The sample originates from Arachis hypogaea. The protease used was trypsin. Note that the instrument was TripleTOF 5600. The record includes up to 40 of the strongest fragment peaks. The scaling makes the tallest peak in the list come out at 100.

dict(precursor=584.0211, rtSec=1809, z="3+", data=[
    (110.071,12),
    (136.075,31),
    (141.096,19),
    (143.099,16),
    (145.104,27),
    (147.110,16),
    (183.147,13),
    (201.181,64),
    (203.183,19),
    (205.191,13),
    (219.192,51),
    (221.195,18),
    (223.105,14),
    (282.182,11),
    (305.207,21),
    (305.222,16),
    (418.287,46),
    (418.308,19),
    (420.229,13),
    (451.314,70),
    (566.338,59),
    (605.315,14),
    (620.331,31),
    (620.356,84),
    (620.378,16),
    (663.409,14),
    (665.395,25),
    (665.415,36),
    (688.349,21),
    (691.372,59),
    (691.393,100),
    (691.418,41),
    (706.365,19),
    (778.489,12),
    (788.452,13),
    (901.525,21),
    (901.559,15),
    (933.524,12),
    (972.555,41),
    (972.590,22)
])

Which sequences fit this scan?
[iTRAQ8plex]-LSDAPLAIVDK[iTRAQ8plex]
Probability: 99%

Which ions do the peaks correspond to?
451.314 y1
566.338 y2
665.415 y3
778.489 y4
620.356 b3
691.393 b4
788.452 b5
901.525 b6
972.555 b7
282.182 int APL

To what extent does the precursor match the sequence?
The m/z should be 584.0239 in theory, so the error is -4.7 ppm.

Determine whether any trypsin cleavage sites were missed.
The peptide contains none.

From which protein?
ribose-phosphate diphosphokinase (Ahy_A02g009996, A0A445EIR7), residues 272 to 282 (shared; other genes: 2).

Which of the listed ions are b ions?
b3, b4, b5, b6 and b7.